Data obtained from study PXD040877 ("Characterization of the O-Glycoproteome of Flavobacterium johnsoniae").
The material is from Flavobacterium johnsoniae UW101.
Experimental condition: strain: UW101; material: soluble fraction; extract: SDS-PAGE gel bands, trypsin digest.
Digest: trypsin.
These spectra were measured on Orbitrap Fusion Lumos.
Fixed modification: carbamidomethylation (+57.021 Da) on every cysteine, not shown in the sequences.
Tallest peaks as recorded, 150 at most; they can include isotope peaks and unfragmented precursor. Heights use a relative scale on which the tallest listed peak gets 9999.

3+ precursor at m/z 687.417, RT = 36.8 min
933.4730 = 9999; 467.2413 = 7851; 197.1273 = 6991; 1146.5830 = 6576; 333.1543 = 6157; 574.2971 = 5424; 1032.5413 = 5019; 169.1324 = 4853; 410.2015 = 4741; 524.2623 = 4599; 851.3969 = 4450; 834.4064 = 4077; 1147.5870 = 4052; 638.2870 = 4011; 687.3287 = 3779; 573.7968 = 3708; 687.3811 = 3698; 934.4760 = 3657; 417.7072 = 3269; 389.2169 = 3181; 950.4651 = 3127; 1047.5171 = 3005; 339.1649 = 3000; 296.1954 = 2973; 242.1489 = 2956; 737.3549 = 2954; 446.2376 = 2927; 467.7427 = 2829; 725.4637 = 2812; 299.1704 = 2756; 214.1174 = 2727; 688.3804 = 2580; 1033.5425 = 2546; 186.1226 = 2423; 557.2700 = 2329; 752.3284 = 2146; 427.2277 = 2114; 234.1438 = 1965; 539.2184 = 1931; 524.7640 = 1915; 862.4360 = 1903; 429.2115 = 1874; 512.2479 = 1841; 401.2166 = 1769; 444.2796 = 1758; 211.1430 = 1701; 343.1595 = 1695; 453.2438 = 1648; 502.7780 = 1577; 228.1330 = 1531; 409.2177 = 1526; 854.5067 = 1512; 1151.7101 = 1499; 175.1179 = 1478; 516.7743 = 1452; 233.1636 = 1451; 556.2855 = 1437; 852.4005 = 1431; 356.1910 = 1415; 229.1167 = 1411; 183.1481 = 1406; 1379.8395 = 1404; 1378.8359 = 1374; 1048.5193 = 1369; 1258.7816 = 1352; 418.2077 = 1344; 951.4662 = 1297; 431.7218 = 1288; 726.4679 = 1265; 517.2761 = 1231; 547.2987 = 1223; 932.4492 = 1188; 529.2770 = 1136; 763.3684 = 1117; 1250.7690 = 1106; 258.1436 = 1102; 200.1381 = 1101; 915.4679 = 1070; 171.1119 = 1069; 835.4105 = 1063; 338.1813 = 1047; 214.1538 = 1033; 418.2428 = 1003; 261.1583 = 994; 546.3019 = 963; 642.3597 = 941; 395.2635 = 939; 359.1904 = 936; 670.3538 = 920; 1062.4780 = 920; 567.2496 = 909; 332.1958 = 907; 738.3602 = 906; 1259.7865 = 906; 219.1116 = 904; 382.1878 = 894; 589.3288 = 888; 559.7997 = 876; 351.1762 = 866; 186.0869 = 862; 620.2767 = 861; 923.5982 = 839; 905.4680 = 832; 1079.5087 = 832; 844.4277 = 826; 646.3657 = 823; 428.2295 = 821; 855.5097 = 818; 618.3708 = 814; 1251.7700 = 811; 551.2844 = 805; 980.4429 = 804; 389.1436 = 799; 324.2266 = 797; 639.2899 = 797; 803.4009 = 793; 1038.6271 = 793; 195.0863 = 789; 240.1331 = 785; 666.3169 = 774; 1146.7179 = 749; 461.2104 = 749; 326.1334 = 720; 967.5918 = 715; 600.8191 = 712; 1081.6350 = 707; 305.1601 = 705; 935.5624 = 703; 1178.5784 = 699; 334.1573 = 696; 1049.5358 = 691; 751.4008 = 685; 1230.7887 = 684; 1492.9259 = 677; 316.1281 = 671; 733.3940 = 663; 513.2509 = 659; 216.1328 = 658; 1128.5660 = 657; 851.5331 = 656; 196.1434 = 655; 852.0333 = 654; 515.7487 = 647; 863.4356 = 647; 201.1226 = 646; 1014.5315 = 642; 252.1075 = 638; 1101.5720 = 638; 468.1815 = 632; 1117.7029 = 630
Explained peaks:
y2 +SK 234.1438
y4 +PL 444.2796
y8 923.5982
y9 +D 1038.6271
y10 +I 1151.7101
y11 +V 1250.7690
y12 +Q 1378.8359
y15²⁺ +PLI 851.5331
b2 +KE 258.1436
b3 +T 359.1904
y2-H2O 216.1328
b2-H2O 240.1331
y15²⁺ 13C 852.0333
y11 13C 1251.7700
y12 13C 1379.8395
Best hit: KETPLIQVIDRPILPLSK
Est. probability: 0.90
Modified residues: none
Theoretical neutral mass: 2059.2405 Da
Intensity explained: 6%
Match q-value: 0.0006
Species: Flavobacterium johnsoniae
Order not fixed by the main ion series: K1-E2, P4-I6, R11-L14, P15-L16, S17-K18